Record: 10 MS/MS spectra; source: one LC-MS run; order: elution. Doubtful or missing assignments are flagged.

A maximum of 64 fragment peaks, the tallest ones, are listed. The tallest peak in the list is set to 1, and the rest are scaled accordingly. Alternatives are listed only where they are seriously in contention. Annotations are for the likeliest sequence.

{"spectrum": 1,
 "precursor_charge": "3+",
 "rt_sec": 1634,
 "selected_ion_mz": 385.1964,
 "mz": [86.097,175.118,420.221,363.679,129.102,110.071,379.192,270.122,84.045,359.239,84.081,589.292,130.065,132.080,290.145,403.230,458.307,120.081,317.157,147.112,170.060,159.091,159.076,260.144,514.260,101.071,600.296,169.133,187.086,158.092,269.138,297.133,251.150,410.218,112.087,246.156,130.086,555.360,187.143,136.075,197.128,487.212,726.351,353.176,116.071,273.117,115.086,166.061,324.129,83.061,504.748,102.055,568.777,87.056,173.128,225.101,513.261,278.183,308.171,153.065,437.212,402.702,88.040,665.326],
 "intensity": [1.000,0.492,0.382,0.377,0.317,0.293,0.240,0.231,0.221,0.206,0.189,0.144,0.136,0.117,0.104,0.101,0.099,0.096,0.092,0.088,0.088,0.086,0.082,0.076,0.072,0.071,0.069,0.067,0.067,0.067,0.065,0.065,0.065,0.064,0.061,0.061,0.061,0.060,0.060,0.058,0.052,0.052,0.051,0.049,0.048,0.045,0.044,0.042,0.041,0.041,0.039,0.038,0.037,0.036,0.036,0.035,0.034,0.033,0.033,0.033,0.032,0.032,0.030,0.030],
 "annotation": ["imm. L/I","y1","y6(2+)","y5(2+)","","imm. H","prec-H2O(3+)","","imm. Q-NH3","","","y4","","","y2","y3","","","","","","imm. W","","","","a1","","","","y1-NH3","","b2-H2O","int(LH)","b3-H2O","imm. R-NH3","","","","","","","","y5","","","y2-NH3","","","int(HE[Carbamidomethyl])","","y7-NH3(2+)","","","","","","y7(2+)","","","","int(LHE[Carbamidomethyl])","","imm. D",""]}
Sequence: QWLHE[Carbamidomethyl]IDR, probability 65% or QWLH[Carbamidomethyl]EIDR, probability 10%
Too few site-determining ions to place the modification firmly.

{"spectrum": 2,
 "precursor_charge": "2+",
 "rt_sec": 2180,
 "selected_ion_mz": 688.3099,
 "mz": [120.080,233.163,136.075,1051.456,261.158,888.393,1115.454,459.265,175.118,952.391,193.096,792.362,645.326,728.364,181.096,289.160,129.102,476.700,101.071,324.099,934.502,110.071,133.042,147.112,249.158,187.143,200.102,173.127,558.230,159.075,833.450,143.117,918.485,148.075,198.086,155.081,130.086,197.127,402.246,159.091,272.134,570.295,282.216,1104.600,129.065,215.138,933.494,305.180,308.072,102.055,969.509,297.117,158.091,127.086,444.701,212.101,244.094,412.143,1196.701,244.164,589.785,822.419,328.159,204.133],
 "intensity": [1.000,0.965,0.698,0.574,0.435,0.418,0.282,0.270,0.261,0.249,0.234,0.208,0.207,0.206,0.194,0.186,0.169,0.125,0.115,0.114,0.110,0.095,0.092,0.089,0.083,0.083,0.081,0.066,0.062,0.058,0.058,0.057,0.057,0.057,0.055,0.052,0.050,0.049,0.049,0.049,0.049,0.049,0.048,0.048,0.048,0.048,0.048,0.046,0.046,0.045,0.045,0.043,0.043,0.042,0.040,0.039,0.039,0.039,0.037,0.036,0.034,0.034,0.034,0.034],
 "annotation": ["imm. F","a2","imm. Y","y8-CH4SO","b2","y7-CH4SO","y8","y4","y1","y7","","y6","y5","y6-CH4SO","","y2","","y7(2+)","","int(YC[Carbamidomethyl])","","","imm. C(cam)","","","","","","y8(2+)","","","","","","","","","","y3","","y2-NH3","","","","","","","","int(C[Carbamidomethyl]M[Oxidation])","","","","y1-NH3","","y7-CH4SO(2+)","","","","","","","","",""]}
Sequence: FLYC[Carbamidomethyl]M[Oxidation]E[Carbamidomethyl]GINR, probability 90%
Mods: carbamidomethylation on C4, oxidation on M5 and carbamidomethylation on E6
Matched intensity: 71%
Cleavages seen: 8 of 9
Protein match: Ribulose bisphosphate carboxylase large chain (rbcL, Q9TK52)
Order not shown by the fragments: F1-L2

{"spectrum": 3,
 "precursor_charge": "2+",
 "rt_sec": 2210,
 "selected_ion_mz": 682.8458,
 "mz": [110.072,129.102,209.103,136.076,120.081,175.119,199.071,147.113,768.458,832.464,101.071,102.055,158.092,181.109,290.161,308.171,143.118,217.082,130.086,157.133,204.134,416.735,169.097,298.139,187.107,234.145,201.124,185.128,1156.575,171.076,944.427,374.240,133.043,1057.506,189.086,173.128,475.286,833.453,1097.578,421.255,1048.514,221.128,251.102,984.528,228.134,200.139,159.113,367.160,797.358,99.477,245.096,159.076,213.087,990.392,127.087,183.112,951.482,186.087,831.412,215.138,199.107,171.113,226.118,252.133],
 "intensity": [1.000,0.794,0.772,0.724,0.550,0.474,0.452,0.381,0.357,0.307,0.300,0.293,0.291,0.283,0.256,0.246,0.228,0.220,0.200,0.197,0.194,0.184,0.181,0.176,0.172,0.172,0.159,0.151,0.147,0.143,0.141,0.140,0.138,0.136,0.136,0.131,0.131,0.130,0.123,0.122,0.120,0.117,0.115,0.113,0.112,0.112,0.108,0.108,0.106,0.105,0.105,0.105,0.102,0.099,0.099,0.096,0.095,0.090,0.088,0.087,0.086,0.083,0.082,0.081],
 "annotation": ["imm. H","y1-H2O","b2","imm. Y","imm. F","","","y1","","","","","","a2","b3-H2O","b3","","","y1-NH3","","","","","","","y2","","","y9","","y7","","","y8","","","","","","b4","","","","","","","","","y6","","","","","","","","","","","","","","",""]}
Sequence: HAVIFYDD[Carbamidomethyl]LSK, probability 40% or HAVIFYD[Carbamidomethyl]DLSK, probability 30%
Too few site-determining ions to place the modification firmly.

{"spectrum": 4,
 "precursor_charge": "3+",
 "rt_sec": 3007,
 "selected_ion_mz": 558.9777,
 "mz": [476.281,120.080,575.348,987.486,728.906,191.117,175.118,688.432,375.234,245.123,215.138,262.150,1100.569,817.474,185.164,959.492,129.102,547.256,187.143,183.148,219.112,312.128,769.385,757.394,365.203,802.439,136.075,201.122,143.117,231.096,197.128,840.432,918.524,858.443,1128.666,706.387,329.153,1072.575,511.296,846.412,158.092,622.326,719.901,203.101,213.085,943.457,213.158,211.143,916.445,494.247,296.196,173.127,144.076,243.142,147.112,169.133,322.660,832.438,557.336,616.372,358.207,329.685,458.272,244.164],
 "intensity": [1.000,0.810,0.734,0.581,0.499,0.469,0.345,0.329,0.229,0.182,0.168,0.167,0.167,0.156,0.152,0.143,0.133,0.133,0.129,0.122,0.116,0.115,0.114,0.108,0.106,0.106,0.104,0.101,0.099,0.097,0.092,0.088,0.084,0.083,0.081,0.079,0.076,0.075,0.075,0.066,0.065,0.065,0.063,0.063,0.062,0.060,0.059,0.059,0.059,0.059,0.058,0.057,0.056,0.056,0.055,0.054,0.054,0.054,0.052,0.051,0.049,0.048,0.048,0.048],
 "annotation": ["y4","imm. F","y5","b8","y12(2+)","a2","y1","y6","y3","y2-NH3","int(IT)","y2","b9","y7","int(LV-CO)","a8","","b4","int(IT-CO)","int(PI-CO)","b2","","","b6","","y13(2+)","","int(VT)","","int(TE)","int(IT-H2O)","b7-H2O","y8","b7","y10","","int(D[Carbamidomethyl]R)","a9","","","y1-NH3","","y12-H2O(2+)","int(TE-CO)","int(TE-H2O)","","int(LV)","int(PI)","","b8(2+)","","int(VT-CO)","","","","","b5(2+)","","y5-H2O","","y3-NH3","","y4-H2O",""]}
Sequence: AFD[Carbamidomethyl]RPITELVTLSR, probability 75%

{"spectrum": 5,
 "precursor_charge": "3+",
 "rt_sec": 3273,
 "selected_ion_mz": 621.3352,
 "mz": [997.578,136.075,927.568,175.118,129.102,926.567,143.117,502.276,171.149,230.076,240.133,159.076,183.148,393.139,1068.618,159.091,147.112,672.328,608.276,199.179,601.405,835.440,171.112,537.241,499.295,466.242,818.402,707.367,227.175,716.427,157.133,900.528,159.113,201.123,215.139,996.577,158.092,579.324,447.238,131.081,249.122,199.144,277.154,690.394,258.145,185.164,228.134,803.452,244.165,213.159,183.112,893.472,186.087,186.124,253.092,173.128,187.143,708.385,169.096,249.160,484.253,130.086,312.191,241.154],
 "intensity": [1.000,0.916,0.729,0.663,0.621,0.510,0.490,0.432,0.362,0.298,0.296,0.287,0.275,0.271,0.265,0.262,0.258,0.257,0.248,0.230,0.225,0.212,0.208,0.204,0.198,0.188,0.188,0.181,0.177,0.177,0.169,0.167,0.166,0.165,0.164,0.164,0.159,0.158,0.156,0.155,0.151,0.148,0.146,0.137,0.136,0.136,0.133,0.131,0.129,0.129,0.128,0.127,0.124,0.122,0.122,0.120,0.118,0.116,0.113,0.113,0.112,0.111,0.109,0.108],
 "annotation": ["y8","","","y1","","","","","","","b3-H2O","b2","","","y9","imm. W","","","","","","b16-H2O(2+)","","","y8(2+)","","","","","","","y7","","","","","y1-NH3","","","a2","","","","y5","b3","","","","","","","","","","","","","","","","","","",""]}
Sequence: ASVANVDHAPPLSIW[Oxidation]LR, probability 35%

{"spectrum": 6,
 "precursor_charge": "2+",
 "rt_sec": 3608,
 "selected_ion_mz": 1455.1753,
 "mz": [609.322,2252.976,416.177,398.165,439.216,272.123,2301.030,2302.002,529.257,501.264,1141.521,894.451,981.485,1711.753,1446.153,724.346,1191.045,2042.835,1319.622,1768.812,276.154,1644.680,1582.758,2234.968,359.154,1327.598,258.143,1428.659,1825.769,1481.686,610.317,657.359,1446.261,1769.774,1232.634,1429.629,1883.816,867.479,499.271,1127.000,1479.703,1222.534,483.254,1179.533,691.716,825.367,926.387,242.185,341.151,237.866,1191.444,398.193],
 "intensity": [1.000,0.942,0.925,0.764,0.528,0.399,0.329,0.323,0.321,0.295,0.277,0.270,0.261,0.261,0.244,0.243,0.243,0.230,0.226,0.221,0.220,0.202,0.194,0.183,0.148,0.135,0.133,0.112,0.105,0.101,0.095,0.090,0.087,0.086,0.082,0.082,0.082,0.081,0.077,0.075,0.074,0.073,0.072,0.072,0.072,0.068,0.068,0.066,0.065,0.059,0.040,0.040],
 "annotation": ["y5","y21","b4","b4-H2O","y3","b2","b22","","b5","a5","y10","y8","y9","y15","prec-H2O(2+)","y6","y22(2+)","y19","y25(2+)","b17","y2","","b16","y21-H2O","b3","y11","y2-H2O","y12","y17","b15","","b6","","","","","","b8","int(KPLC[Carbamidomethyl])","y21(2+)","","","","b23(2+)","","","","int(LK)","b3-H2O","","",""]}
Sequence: [Carbamidomethyl]-VDSGLKPLC[Carbamidomethyl]GGGPGETWC[Carbamidomethyl]SGLDGLYEK, probability 75%

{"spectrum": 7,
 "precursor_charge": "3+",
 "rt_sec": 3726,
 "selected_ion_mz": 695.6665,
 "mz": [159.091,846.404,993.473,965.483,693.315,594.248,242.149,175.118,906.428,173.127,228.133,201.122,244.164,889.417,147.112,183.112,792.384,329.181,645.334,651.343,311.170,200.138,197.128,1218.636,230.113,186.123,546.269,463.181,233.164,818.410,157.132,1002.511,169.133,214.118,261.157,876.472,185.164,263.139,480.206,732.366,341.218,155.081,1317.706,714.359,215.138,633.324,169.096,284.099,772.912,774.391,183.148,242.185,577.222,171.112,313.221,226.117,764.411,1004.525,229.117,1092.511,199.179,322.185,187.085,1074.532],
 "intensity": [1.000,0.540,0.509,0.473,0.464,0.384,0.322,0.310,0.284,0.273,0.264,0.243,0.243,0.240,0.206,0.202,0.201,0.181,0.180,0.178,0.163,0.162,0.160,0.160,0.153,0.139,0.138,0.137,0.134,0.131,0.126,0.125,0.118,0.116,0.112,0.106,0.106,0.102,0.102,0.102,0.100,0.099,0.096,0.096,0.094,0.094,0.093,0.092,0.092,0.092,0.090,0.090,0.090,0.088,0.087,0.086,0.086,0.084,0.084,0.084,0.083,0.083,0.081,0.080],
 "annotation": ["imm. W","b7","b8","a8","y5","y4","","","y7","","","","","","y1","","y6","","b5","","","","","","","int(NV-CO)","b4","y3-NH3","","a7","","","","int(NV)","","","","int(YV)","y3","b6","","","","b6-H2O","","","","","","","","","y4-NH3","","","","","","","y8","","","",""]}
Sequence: RPEYVSNFWNVVNW[Dioxidation]DK, probability 90%
Mods: dioxidation on W14
Matched intensity: 48%
Cleavages seen: 11 of 15
Protein match: Superoxide dismutase (PTTT1_LOCUS13902, A0A8J9S3M0)
Order not shown by the fragments: R1-Y4, W14-D15

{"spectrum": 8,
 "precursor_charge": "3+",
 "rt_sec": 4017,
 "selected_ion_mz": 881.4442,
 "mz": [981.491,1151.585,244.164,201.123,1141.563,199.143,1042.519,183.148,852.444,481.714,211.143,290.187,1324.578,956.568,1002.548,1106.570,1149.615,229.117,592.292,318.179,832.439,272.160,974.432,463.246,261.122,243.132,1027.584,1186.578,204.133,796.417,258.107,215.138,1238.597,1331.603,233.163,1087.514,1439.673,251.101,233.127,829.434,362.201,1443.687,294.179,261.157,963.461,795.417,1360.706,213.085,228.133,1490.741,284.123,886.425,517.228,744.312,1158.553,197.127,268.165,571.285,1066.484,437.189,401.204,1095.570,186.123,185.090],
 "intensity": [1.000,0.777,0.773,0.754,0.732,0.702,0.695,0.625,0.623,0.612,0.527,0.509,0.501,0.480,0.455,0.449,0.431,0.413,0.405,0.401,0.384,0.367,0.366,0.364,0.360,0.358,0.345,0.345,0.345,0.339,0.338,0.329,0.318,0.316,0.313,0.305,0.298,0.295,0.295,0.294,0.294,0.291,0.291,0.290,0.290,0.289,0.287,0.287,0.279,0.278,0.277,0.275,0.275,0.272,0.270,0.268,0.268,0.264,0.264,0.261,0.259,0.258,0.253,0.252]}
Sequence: not identified

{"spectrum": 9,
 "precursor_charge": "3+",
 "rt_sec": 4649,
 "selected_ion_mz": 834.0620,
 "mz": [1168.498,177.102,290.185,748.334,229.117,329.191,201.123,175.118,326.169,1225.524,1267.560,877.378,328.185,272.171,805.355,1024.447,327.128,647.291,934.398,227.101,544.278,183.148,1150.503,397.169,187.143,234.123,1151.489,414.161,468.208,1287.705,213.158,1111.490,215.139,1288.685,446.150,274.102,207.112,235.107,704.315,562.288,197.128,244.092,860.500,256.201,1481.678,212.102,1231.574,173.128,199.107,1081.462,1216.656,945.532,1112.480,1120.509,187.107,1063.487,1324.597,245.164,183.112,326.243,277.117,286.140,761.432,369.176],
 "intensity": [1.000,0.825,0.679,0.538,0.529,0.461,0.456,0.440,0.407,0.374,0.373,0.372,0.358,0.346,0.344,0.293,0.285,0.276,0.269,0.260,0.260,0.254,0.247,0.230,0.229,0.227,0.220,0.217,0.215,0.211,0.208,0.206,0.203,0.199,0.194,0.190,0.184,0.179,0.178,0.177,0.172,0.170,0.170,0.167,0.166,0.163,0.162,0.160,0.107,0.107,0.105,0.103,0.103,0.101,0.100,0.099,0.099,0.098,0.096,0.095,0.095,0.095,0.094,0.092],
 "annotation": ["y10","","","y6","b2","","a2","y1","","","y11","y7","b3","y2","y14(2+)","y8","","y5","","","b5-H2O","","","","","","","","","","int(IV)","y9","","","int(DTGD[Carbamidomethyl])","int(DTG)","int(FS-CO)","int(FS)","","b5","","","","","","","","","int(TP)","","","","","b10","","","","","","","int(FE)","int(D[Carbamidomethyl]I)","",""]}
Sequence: IDVFSIDTGD[Carbamidomethyl]IVGSFETC[Carbamidomethyl]NTPR, probability 40% or IDVFSID[Carbamidomethyl]TGDIVGSFETC[Carbamidomethyl]NTPR, probability 30%
Too few site-determining ions to place the modification firmly.

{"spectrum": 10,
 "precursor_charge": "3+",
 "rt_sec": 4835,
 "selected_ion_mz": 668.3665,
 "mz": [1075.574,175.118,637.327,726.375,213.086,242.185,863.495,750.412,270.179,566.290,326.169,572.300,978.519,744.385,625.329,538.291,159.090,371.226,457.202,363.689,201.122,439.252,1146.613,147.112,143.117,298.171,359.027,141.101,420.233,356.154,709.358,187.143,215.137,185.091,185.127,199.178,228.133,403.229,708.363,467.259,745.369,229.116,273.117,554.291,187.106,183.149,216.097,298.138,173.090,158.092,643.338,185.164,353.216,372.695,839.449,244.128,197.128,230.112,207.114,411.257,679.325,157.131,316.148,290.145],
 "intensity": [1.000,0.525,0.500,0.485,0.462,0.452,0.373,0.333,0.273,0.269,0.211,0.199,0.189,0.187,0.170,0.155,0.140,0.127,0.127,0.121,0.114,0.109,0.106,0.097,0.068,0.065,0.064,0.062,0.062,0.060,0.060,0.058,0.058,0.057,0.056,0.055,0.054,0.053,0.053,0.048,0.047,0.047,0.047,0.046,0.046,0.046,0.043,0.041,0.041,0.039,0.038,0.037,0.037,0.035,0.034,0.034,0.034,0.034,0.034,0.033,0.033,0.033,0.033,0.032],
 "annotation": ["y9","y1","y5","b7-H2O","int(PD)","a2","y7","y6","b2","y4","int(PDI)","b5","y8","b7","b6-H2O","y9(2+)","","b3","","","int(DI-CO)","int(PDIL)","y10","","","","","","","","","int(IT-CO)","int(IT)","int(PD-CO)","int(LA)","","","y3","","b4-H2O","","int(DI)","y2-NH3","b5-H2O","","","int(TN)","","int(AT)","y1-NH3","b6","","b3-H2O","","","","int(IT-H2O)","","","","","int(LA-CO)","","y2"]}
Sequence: [Carbamidomethyl]-VITNSATLAPDILAYLDR, probability 75%

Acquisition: Taxonomy: Phaeodactylum tricornutum. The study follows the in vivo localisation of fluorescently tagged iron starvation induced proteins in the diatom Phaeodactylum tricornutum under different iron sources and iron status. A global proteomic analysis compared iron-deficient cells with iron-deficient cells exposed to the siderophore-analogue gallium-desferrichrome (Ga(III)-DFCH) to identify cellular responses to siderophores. Sample conditions: material: cells. The protease used was trypsin. For these measurements the instrument was Q Exactive Plus.